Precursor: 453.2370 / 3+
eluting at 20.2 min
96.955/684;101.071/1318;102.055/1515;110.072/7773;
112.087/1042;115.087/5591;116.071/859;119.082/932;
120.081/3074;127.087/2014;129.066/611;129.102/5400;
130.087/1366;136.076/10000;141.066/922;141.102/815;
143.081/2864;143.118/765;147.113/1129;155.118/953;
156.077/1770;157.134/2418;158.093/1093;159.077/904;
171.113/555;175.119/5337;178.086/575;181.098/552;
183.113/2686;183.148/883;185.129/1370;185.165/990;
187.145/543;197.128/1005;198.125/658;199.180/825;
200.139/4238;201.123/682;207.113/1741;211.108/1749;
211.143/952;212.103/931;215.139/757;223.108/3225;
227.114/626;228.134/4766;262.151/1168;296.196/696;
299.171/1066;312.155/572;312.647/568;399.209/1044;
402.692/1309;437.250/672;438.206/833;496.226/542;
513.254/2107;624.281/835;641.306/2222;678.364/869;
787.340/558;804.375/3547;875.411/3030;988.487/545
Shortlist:
- AALNLAYQNHSR, probability 0.99
Chemical formula: C58H92N20O18
Error: -0.5 ppm
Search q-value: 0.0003
Precursor neutral mass: 1356.689 Da
Stretches of unproven order: L3-N4
Fragment matches: [(175.119, "y1"), (262.151, "y2"), (399.209, "y3"), (513.254, "y4"), (641.306, "y5"), (804.375, "y6"), (402.692, "y6(2+)"), (875.411, "y7"), (438.206, "y7(2+)"), (988.487, "y8"), (143.081, "b2"), (158.093, "y1-NH3"), (496.226, "y4-NH3"), (624.281, "y5-NH3"), (312.155, "y5-H2O(2+)"), (312.647, "y5-NH3(2+)"), (787.340, "y6-NH3"), (115.087, "a2"), (157.134, "internal-AL-CO"), (185.129, "internal-AL"), (200.139, "internal-LN-CO"), (228.134, "internal-LN"), (299.171, "internal-ALN"), (101.071, "imm(Q)"), (110.072, "imm(H)"), (112.087, "imm(R-NH3)"), (136.076, "imm(Y)")]

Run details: The protease used was trypsin. Fragmentation by HCD.